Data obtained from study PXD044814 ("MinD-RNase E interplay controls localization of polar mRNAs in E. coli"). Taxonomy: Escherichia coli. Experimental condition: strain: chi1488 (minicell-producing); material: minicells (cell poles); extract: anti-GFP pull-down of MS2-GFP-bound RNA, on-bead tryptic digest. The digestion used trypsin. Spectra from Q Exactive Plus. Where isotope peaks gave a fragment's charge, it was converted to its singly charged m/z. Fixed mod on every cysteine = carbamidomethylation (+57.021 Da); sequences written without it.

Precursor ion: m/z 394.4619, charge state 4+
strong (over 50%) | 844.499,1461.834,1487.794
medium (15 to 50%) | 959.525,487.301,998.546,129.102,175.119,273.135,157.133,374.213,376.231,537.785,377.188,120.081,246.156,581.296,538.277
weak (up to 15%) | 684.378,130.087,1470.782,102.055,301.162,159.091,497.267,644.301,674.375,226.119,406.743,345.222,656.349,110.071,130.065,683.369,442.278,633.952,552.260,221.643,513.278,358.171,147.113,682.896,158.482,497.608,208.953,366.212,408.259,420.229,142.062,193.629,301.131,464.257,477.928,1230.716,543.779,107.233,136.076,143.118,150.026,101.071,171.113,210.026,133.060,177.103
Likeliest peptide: SGRLSDDSRELLAR (0.99)
Modified residues: none; Calculated monoisotopic mass: 1573.8172 Da; Intensity explained: 37%; Source protein: ATP phosphoribosyltransferase (hisG, Q8X8T4); Protein positions: 14-27; Protein's organism: Escherichia coli
Fragment annotation:
- y1 +R, 175.119
- y2 +A, 246.156
- y7, 844.499
- y8 +D, 959.525
- y9(2+) +D, 537.785
- y10(2+) +S, 581.296
- y13 +GRL, 1487.794
- b3 +SGR, 301.162
- b10(2+), 552.260
- y13-17, 1470.782
- Imm-E, 102.055